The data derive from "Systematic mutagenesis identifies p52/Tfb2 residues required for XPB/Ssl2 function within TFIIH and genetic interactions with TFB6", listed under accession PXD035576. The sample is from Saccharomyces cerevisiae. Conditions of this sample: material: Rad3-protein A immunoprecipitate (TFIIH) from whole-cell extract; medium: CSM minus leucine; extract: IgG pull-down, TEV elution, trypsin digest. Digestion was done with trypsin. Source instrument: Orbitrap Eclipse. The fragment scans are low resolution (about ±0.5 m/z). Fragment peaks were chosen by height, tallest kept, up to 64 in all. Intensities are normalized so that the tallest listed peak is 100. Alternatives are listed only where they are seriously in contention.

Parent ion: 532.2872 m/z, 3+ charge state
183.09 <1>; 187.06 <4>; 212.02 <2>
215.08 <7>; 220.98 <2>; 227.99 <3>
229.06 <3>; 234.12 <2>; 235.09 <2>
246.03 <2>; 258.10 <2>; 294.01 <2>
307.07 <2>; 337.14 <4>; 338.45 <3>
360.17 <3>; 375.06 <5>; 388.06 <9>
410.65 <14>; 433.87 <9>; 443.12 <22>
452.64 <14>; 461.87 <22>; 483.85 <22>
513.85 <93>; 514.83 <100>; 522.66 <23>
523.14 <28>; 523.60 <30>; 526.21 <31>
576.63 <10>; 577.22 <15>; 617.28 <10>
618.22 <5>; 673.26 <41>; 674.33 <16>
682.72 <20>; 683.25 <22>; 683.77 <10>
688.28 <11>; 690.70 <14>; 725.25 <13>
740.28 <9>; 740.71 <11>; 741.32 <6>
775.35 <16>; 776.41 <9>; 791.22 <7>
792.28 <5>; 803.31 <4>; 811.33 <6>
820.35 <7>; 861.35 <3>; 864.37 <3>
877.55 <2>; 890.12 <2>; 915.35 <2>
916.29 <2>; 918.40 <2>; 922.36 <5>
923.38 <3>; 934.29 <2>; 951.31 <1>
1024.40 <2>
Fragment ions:
187.06 → a2
215.08 → b2
337.14 → y6(2+)
388.06 → b7(2+)
410.65 → y7(2+)
443.12 → y4
452.64 → b8-H2O(2+)
461.87 → b8(2+)
523.14 → b5-H2O
526.21 → parent-H2O(3+)
577.22 → b10(2+)
673.26 → y6
674.33 → y6 13C
688.28 → b6
690.70 → y12(2+)
725.25 → b13(2+)
775.35 → b7
776.41 → b7 13C
803.31 → y7-NH3
820.35 → y7
922.36 → b8
923.38 → b8 13C
Peptide: TLKPTFSFTEPAQK
Confidence in the match: confident
Modified residues: none
Chemical formula: C74H115N17O22
Error: -0.3 ppm
Matched intensity: 41%
Backbone bonds with an ion: 6 of 13
Source protein: Nucleoporin NUP1 (NUP1, P20676)
Residues the ladder does not order: T1-L2, K3-F6, T9-E10, P11-Q13